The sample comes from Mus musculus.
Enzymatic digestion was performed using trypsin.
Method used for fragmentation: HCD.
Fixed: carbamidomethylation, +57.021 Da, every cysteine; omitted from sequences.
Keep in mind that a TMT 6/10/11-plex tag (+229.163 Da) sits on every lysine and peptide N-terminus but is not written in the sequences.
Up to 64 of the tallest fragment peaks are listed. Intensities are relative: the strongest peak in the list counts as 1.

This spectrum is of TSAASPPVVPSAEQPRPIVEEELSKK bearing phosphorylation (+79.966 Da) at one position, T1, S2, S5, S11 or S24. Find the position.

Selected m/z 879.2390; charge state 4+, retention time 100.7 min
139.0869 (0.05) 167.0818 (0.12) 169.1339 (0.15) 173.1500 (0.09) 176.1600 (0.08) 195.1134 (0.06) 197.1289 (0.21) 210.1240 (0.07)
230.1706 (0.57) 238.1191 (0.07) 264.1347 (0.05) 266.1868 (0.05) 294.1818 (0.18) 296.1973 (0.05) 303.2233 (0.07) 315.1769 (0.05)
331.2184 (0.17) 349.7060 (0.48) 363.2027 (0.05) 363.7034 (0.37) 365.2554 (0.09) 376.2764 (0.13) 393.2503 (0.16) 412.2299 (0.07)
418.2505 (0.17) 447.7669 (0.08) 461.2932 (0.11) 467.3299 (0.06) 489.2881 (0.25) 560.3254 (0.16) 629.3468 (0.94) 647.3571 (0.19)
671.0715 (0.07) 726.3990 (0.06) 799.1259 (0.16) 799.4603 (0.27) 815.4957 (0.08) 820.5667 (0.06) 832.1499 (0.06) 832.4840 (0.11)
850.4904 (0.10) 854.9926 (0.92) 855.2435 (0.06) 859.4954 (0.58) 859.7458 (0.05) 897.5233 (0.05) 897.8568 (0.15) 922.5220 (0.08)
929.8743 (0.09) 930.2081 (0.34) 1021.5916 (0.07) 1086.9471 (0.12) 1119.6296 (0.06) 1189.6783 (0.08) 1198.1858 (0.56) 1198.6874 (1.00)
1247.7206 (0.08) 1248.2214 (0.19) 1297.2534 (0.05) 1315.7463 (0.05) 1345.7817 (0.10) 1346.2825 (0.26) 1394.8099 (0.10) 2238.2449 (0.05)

Localization to S5 is in line with b2 at 418.2505, b3 at 489.2881 and b4 at 560.3254; localization to S2 is not. With the modification on S5 there is a fit to b1 at 331.2184, b2 at 418.2505 and b3 at 489.2881; with it on T1 there is not. Ion(s) y17+++ at 799.1259, y17++ at 1198.1858 and y20++ at 1345.7817: match for S5, no match for S11. The answer is S5, corresponding to TSAAS[Phospho]PPVVPSAEQPRPIVEEELSKK.

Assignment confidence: very high
Ion assignments: whole tag = 230.17, int PPV = 294.18, int PVV = 296.20, a1 = 303.22, b1 = 331.22, y1 = 376.28, int PPVV = 393.25, b2 = 418.25, a3 = 461.29, y4++ = 467.33, b3 = 489.29, b4 = 560.33, b5-H3PO4 = 629.35, y13+++ = 671.07, b6-H3PO4 = 726.40, y17+++ = 799.13, y17+++ M+1 = 799.46, y10++ = 815.50, y3 = 820.57, y18+++ = 832.15, y18+++ M+1 = 832.48, y20+++ = 897.52, y20+++ M+1 = 897.86, b8-H3PO4 = 922.52, y21+++ = 929.87, b9-H3PO4 = 1021.59, y17-NH3++ = 1189.68, y17++ = 1198.19, y17++ M+1 = 1198.69, y18++ = 1247.72, y18++ M+1 = 1248.22, y19++ = 1297.25, y20++ = 1345.78, y20++ M+1 = 1346.28